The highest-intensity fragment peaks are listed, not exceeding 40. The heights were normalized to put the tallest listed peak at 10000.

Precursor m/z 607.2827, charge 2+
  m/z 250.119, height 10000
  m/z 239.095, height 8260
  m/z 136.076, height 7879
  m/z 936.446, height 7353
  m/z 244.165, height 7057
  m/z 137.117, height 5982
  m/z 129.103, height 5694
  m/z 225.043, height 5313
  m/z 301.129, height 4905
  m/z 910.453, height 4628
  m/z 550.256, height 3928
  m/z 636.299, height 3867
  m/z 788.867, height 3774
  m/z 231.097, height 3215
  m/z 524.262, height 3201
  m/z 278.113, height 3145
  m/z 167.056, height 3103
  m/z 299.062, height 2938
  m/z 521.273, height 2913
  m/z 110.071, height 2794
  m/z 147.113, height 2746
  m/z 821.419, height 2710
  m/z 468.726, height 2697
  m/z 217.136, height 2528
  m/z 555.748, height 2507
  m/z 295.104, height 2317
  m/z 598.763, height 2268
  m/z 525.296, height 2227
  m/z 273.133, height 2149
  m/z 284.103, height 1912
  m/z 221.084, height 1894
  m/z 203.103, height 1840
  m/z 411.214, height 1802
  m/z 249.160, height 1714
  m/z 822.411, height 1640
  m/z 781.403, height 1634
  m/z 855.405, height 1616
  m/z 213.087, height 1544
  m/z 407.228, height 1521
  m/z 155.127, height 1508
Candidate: NYDGKN(+0.98)NYPK
Assignment confidence: good, 95%
Also possible: NYDGKNN(+0.98)YPK (speculative, 5%)
The doubt is over which residue is modified.
Modifications: deamidation on N6
Molecular formula: C53H76N14O19
Bond coverage: 8 of 9
Species: Homo sapiens
Fragment assignments (first sequence): 129.103 -> y1-18; 136.076 -> Y immonium; 147.113 -> y1; 244.165 -> y2; 250.119 -> a2; 278.113 -> b2; 407.228 -> y3; 411.214 -> y7^2; 468.726 -> y8^2; 521.273 -> y4; 550.256 -> y9^2; 598.763 -> parent-17^2; 636.299 -> y5; 821.419 -> y7; 936.446 -> y8

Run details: The specimen is from Homo sapiens. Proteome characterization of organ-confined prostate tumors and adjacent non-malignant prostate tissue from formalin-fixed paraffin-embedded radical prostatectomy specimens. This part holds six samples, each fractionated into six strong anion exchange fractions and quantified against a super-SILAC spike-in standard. Conditions of this sample: material: prostate tissue, FFPE radical prostatectomy; extract: whole cell protein extract, FASP digest; method: super-SILAC spike-in, SAX fractionation, Q Exactive. Enzyme: trypsin. Fragmentation was done with HCD.